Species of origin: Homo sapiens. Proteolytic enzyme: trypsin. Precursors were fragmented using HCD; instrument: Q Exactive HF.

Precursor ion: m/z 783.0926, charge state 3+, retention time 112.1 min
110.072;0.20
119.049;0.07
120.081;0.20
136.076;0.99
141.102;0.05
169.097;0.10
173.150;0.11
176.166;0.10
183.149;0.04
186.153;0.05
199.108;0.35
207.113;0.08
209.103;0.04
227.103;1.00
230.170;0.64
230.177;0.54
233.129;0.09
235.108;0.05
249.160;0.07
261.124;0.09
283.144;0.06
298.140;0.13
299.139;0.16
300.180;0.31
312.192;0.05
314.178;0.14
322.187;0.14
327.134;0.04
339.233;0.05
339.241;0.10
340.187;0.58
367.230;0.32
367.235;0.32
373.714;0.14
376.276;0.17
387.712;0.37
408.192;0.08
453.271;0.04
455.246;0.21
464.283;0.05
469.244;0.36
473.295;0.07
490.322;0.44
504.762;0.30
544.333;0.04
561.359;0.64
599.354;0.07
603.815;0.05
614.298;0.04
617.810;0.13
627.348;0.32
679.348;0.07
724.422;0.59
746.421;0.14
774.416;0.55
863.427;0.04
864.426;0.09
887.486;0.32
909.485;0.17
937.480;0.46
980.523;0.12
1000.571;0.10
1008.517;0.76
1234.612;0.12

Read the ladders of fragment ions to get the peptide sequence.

Converting the precursor at m/z 783.0926 (3+) to neutral mass gives 2346.256 Da.

y series | from C-terminus | start H2O + H+ (19.018):
y1 376.276: +357.258 = K(+229.16)
y2 490.322: +114.046 = N
y3 561.359: +71.037 = A
y4 724.422: +163.063 = Y
y5 887.486: +163.064 = Y
y6 1000.571: +113.085 = L/I
Gap between the last y ion and the whole peptide (MH+): 1346.69 = an open gap

Series: b; read from: N-terminus; start: a proton (1.007):
b1 367.230: +366.223 = H with the terminal +229.16
b2 464.283: +97.053 = P
b3 627.348: +163.065 = Y
b4 774.416: +147.068 = F
b5 937.480: +163.064 = Y
b6 1008.517: +71.037 = A
b8 1234.612: +226.095 = a mass that would fit E + P

Given the precursor mass, the b ion at 1234.612 and the y ion at 1000.571 break bonds that are 113.09 apart: L/I

Putting the steps together: [TMT6plex]-HPYFYA[gap 226.095]LLYYANK[TMT6plex]. This is not a full sequence. Leu and Ile weigh the same, so both are written L.

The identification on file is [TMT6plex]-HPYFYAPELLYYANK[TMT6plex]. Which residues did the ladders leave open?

226.095 Da is PE, whose residues add up to 226.095.
Whole peptide: calculated 2346.245 Da, measured 2346.256.

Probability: 99%
Matched peaks: y1 376.276 | y2 490.322 | y3 561.359 | y4 724.422 | y5 887.486 | y6 1000.571 | b1 367.230 | b2 464.283 | b3 627.348 | b3++ 314.178 | b4 774.416 | b4++ 387.712 | b5 937.480 | b5++ 469.244 | b6 1008.517 | b6++ 504.762 | b8 1234.612 | b8++ 617.810 | y2-NH3 473.295 | y3-NH3 544.333 | a1 339.233 | a3 599.354 | a4 746.421 | a5 909.485 | a6 980.523 | internal AP-CO 141.102 | internal AP 169.097 | internal PE-CO 199.108 | internal YA-CO 207.113 | internal PE 227.103 | internal PY-CO 233.129 | internal YA 235.108 | internal PY 261.124 | internal APE 298.140 | internal YY-CO 299.139 | internal YY 327.134 | internal PEL 340.187 | internal PYF 408.192 | internal PELL 453.271 | imm H 110.072 | imm F 120.081 | imm Y 136.076 | whole tag 230.170